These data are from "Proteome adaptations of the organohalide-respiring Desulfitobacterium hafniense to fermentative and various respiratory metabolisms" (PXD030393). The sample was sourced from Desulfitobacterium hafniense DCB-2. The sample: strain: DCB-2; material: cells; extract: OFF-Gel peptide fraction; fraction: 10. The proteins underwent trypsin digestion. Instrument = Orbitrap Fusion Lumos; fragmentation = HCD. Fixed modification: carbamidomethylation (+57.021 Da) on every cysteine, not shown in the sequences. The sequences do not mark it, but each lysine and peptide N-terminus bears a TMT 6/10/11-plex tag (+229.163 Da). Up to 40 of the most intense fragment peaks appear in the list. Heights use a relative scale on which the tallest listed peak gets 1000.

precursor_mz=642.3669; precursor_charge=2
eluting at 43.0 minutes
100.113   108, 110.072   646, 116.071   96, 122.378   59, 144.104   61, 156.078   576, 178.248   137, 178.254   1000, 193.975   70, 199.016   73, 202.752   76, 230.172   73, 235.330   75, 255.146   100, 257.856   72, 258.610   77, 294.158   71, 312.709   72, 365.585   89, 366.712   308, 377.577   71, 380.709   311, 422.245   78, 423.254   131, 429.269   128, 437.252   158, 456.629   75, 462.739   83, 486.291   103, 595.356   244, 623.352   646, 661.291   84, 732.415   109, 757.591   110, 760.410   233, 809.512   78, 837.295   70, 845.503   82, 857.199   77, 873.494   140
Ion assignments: [(110.072, "Imm-H"), (623.352, "b4"), (156.078, "y1"), (380.709, "b5 2+"), (595.356, "a4"), (760.410, "b5"), (437.252, "b6 2+"), (873.494, "b6"), (429.269, "b2"), (732.415, "a5"), (486.291, "b3"), (255.146, "y2"), (845.503, "a6"), (230.172, "tag ion"), (294.158, "y3-H2O")]
Assignment: QAGHHLVGVH
Confidence: 99%
Formula: C54[13C]4H91N18[15N]O14
Monoisotopic mass: 1282.7097 Da
Mass error: +7.4 ppm
Intensity explained: 53%
Backbone bonds with an ion: 7 of 9
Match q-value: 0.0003
Source protein: NAD-dependent glycerol-3-phosphate dehydrogenase domain protein (Dhaf_0154, B8FZD9)
Taxon: Desulfitobacterium hafniense
Order taken from the database: Q1-A2, V7-G8